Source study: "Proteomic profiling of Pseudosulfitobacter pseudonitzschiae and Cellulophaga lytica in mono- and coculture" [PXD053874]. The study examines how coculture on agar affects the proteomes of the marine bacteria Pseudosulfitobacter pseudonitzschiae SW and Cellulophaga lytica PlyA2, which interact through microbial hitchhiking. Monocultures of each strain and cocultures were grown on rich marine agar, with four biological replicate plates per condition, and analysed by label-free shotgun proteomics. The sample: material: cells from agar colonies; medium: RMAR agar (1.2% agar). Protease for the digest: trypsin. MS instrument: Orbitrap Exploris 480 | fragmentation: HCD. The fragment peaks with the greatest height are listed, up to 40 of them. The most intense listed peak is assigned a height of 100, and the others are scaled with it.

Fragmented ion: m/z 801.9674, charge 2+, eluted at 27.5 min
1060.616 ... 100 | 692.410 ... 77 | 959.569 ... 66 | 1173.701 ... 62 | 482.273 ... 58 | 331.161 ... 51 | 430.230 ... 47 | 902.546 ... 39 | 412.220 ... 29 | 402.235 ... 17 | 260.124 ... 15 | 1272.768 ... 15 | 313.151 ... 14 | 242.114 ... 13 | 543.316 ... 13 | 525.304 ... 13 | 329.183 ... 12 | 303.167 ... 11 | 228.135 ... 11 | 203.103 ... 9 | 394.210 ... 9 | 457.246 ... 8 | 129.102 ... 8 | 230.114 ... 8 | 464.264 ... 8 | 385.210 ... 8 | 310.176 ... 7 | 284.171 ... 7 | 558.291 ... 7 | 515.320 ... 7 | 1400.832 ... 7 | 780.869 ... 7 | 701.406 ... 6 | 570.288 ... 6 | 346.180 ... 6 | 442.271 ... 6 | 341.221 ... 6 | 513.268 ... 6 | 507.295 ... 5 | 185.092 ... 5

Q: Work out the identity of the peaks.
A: 284.171: y2+, 482.273: y4+, 692.410: y6+, 902.546: y8+, 959.569: y9+, 1060.616: y10+, 1173.701: y11+, 1272.768: y12+, 1400.832: y14+, 203.103: b2+, 260.124: b3+, 331.161: b4+, 430.230: b5+, 543.316: b6+, 129.102: y1-H2O+, 464.264: y4-H2O+, 185.092: b2-H2O+, 242.114: b3-H2O+, 313.151: b4-H2O+, 412.220: b5-H2O+, 525.304: b6-H2O+, 303.167: a4+, 402.235: a5+, 515.320: a6+, 228.135: internal-GAV, 230.114: internal-TGA, 329.183: internal-TGAV, 341.221: internal-GAVI

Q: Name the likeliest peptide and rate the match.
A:
  TTGAVITGPIPLPTHK (99%)